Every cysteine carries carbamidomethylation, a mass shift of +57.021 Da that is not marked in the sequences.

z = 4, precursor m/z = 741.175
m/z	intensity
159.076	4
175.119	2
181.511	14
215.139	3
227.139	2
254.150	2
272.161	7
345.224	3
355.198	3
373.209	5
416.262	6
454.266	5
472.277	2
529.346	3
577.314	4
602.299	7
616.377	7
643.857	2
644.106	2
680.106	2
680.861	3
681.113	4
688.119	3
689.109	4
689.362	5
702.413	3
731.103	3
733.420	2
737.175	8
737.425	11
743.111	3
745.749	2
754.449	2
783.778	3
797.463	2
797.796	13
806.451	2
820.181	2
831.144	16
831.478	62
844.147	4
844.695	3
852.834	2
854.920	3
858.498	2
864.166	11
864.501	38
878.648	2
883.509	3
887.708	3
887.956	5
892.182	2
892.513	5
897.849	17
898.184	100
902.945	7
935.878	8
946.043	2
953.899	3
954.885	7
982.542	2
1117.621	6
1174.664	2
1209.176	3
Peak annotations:
mz,ion
175.12,y1+
345.22,y3+
416.26,y4+
529.35,y5+
616.38,y6+
159.08,b2+
272.16,b3+
373.21,b4+
472.28,b5+
982.54,b20++
254.15,b3-H2O+
355.20,b4-H2O+
454.27,b5-H2O+
Interpretation: TGITVTEAALVPVRRPSGSAPTAISLAGLR
P(correct): 0.90
Chemical formula: C129H225N39O40; Calculated mass: 2960.6771 Da; Cleavages seen: 10 of 29; Protein match: V-SNARE coiled-coil homology domain-containing protein (CHLRE_12g558250v5, A0A2K3D5P0); Location: 453-482; Taxon: Chlamydomonas reinhardtii; Neutral mass: 2960.671 Da; Residues whose order the peaks leave open: T1-G2, T6-A20, P21-I24, G28-L29

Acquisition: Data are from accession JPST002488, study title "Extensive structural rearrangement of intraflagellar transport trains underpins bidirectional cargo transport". The origin of the sample is Chlamydomonas reinhardtii. Conditions of this sample: strain: CC-4422 (dhc1b-3, mt+); genotype: dhc1b-3 temperature-sensitive dynein-2 heavy chain mutant; material: cilia; treatment: 34 °C for 10 hours, in situ DSSO cross-linking; medium: Tris-acetate-phosphate (TAP); extract: DSSO cross-linked peptides, size exclusion chromatography fraction; fraction: SEC A4. The digestion used trypsin. Data were collected on Orbitrap Eclipse.